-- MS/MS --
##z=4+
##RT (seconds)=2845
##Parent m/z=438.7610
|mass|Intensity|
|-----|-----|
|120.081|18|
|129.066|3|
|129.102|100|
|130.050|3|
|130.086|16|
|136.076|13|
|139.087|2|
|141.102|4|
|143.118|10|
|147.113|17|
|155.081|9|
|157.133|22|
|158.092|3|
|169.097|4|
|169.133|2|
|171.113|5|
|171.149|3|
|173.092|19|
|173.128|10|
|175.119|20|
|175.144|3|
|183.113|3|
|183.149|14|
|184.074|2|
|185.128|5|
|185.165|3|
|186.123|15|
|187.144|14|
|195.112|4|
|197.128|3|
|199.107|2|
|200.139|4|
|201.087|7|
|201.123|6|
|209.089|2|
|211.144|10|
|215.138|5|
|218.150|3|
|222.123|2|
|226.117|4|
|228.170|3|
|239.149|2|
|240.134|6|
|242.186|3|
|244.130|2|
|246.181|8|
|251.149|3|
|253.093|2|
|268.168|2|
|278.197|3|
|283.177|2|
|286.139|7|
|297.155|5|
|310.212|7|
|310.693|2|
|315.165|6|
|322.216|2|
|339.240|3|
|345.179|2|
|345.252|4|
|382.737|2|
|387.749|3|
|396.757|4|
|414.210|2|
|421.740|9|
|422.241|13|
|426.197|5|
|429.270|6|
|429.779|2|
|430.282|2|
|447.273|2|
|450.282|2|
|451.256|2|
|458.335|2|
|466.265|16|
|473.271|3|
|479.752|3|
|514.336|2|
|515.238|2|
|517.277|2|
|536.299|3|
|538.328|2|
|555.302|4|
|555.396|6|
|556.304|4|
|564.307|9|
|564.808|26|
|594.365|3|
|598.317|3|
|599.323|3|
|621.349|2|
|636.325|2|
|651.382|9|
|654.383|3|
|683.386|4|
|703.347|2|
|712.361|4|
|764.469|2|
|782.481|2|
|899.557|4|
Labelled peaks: 147.113 [y1], 246.181 [y2], 345.252 [y3], 173.128 [y3 2+], 458.335 [y4], 278.197 [y5 2+], 899.557 [y8], 450.282 [y8 2+], 514.336 [y9 2+], 201.087 [b2], 515.238 [b5], 599.323 [b11 2+], 129.102 [y1-H2O], 130.086 [y1-NH3], 228.170 [y2-H2O], 173.092 [a2]
Possible peptides:
1) AEGKEPIKTDKPIVVK 99%
Elemental formula: C79H138N20O24 | Precursor error: -2.5 ppm | Intensity explained: 31% | Backbone bonds with an ion: 9 of 15 | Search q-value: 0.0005 | Order not fixed by the main ion series: A1-E2, G3-E5, P6-I7, T9-K11

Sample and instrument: The proteins underwent trypsin digestion. The measurements used Q Exactive as the mass spectrometer and HCD for fragmentation.